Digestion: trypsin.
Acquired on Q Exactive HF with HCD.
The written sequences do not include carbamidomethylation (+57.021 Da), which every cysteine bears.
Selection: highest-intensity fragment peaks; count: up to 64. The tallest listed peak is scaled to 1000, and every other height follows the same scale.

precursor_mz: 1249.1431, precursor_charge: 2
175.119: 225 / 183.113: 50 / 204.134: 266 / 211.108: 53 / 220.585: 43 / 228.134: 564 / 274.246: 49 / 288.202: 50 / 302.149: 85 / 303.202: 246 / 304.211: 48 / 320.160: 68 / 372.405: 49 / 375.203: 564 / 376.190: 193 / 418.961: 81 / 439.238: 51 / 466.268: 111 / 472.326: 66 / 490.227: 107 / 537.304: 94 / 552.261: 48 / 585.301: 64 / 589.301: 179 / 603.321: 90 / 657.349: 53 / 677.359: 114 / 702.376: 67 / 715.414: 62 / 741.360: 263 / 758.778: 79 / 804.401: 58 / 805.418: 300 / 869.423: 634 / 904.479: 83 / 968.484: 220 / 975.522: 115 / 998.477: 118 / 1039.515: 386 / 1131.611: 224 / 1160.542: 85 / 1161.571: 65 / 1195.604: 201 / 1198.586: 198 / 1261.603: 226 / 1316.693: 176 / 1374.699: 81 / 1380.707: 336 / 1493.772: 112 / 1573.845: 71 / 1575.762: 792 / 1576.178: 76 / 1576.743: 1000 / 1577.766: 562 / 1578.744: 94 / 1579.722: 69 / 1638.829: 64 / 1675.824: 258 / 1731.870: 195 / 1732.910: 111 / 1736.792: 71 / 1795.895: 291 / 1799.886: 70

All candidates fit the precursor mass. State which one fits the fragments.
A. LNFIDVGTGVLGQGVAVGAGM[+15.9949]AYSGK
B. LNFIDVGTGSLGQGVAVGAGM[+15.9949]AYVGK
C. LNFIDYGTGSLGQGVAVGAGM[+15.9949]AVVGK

Choose B, LNFIDVGTGSLGQGVAVGAGM[+15.9949]AYVGK. Totals of matched b and y ions: 7 for A, 16 for B and 12 for C.

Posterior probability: 0.99
Labelled peaks:
869.423  y9
228.134  b2
375.203  b3
1039.515  y11
1380.707  y15
805.418  y9-CH4SO
1795.895  y20
204.134  y2
741.360  y7
303.202  y3
1131.611  y13-CH4SO
968.484  y10
1195.604  y13
1316.693  y15-CH4SO
975.522  y11-CH4SO
677.359  y7-CH4SO
1493.772  y16
466.268  y4
490.227  NFID internal
537.304  y5
603.321  b5
320.160  YVG internal
702.376  b6
585.301  b5-H2O
211.108  b2-NH3